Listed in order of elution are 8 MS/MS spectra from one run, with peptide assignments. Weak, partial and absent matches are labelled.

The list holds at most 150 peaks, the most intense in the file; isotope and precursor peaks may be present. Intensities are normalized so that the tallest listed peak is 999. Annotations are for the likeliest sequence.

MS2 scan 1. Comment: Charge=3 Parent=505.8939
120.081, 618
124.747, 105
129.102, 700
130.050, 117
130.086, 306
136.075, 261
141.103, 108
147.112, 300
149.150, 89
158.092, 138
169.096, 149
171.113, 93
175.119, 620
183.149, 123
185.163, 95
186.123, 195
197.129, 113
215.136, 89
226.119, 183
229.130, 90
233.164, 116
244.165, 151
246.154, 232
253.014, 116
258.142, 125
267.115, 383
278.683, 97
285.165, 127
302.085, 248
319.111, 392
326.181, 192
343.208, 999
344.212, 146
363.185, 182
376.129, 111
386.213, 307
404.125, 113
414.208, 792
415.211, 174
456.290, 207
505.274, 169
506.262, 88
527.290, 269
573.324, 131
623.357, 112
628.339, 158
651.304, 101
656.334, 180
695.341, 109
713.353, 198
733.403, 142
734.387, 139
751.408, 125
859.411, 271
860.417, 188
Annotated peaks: none
Candidate peptides: unknown

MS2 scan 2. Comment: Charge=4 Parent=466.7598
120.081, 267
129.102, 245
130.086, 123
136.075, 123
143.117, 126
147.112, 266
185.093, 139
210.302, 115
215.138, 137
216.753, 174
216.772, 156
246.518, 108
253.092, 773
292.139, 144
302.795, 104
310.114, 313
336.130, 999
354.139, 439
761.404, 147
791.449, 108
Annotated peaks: none
Candidate peptides: unidentified

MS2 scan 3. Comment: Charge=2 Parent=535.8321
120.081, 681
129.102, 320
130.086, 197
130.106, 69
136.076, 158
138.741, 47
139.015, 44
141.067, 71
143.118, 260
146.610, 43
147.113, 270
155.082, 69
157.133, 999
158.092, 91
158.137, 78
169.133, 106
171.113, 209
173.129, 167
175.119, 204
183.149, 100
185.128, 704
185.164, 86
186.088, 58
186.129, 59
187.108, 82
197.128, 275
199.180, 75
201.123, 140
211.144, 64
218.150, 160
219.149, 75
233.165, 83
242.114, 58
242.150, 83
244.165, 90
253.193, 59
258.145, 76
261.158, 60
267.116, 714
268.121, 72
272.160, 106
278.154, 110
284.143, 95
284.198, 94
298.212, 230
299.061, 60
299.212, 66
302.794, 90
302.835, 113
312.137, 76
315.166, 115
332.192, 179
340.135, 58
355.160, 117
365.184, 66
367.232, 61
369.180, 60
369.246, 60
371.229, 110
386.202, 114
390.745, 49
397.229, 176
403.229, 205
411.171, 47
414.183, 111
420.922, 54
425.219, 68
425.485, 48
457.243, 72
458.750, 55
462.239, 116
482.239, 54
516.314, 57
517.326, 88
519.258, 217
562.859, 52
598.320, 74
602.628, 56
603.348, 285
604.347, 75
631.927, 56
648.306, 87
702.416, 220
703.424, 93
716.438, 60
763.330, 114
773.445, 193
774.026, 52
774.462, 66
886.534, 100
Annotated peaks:
- 147.11: y1
- 218.15: y2
- 773.45: y7
- 886.53: y8
- 185.13: b2
- 298.21: b3
- 129.10: y1-H2O
- 130.09: y1-NH3
- 201.12: y2-NH3
- 157.13: a2
- 130.11: y1-H2O isotope
- 158.14: a2 isotope
- 186.13: b2 isotope
- 299.21: b3 isotope
Candidate peptides: {"ALLKAENLAK": "very weak, 35%"}

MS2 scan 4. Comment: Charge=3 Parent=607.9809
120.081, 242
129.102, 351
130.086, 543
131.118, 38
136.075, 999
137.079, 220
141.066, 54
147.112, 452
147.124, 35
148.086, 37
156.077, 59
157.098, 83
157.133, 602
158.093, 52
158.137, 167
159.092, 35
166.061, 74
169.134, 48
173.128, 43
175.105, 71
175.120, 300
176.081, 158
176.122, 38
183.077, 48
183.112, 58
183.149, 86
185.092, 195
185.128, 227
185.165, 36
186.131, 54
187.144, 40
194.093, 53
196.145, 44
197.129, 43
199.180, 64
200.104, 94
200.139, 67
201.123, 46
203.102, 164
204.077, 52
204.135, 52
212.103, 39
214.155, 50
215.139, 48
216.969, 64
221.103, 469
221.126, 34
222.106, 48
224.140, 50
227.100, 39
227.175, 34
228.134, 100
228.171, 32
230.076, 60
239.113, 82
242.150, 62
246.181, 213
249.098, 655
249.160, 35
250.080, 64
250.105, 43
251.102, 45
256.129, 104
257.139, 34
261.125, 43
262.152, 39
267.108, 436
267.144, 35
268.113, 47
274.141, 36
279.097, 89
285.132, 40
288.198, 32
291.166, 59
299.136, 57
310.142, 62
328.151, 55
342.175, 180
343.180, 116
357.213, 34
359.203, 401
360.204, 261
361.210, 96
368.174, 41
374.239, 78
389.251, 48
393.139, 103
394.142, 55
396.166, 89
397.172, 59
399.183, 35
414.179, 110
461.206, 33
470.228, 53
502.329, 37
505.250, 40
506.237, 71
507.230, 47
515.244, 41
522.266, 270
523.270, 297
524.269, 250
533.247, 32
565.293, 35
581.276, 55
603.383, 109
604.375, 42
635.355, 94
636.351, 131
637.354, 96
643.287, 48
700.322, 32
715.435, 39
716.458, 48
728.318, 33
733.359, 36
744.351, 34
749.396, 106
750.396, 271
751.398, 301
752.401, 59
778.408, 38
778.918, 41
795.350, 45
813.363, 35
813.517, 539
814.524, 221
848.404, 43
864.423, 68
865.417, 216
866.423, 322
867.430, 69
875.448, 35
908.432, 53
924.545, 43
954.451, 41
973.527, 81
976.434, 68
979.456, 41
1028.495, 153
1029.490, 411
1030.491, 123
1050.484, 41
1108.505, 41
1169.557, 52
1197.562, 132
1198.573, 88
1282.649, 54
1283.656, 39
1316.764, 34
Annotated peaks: none
Candidate peptides: not identified

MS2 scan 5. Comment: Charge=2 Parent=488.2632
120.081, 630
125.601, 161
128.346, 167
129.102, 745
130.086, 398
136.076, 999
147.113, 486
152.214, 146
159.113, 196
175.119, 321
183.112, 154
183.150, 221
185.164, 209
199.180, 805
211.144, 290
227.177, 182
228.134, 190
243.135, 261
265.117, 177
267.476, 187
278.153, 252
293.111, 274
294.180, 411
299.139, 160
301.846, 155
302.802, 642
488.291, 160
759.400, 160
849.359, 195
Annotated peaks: none
Candidate peptides: unassigned

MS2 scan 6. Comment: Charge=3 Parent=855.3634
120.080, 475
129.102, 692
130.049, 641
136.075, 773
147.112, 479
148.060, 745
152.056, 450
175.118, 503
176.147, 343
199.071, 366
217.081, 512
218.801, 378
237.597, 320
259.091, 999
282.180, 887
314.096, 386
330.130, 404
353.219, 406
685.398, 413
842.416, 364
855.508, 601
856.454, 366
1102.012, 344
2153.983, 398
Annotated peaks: none
Candidate peptides: not identified

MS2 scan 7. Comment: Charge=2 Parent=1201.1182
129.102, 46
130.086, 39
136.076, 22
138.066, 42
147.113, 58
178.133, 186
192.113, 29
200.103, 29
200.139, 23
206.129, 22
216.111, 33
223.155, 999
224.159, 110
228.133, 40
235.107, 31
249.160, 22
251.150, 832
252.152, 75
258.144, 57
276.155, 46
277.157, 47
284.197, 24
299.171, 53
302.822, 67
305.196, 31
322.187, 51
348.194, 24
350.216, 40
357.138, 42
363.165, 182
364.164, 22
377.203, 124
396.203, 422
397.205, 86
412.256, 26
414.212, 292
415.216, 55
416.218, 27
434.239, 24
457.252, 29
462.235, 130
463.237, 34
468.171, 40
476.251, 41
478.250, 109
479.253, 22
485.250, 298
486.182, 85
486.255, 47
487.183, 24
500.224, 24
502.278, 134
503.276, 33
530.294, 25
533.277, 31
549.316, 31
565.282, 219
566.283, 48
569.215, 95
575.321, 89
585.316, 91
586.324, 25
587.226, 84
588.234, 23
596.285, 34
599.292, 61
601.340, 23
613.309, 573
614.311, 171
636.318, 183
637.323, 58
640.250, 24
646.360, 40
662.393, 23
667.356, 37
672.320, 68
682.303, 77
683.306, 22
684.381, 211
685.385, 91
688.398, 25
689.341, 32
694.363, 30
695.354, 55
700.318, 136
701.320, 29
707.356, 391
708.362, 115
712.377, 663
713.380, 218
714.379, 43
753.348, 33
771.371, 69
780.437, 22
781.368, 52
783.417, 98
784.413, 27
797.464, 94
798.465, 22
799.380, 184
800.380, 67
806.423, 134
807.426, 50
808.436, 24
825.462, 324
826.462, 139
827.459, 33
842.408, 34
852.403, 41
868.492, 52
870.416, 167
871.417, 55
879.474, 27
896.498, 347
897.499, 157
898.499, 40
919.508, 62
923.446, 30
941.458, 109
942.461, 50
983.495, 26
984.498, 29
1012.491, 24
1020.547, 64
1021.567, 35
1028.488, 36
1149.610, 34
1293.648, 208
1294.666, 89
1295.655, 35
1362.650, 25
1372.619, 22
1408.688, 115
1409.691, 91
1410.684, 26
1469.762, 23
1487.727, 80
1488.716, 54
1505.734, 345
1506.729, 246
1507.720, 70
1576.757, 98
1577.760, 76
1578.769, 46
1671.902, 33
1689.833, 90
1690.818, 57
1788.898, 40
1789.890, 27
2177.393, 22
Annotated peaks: none
Candidate peptides: no confident match

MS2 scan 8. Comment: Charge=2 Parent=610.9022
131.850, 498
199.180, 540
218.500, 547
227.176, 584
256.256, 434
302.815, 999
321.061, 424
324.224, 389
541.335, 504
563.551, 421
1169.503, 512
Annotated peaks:
- 541.34: y5
- 227.18: b2
- 199.18: a2
Candidate peptides: {"LLLLNIPSPIK": "weak, 60%"}

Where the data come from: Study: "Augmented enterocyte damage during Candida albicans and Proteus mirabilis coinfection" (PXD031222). Species listed for the study: Candida albicans and Proteus mirabilis HI4320. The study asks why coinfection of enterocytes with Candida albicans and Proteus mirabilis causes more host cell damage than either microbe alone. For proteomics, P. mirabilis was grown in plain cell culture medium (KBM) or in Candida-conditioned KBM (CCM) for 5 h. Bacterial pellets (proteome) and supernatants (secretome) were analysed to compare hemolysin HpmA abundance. Conditions of this sample: strain: HI4320; medium: KBM cell culture medium; treatment: none (unconditioned medium); time: 5 h. The proteins had been digested by trypsin. Source instrument: Q Exactive HF.